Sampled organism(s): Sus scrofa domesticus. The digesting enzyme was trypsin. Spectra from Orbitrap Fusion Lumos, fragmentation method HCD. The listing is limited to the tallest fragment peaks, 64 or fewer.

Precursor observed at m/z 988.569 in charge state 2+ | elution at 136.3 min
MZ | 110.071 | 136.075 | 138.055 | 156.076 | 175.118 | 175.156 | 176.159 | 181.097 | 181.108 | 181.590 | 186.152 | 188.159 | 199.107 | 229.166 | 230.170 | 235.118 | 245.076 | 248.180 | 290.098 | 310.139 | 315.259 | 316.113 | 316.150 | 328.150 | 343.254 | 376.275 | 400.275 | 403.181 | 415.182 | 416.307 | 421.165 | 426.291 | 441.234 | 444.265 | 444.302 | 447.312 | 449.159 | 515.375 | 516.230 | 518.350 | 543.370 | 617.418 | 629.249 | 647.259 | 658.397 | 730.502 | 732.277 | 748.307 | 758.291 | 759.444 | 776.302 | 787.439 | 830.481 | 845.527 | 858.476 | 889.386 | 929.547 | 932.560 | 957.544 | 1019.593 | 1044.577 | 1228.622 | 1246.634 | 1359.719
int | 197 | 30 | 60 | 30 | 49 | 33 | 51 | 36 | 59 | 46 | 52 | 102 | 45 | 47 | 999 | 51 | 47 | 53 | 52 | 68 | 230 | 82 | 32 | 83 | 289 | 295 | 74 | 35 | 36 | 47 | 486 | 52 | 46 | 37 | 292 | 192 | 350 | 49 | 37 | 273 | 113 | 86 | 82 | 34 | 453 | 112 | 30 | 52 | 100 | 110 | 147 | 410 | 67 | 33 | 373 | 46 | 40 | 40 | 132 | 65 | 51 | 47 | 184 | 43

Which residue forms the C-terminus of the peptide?
K, that is, lysine.

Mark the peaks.
* 230.170 = tag ion
* 658.397 = b4
* 787.439 = b5
* 858.476 = b6
* 376.275 = y1
* 444.302 = b2
* 343.254 = b1
* 518.350 = y3
* 315.259 = a1
* 447.312 = y2
* 1246.634 = b10
* 957.544 = b7
* 543.370 = b3
* 730.502 = y5
* 759.444 = a5
* 617.418 = y4
* 316.113 = internal DEA
* 830.481 = a6
* 1019.593 = y8
* 290.098 = internal SSD
* 426.291 = b2-H2O
* 1044.577 = b8
* 515.375 = a3
* 1228.622 = b10-H2O
* 416.307 = a2
* 245.076 = internal DE
* 1359.719 = b11
* 932.560 = y7
* 929.547 = a7
* 415.182 = internal VDEA
* 403.181 = internal SSDL
* 845.527 = y6
* 316.150 = internal TVD

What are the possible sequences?
[+229.1629]-LTVDEAVSSDLVAAK[+229.1629]
Probability: 0.99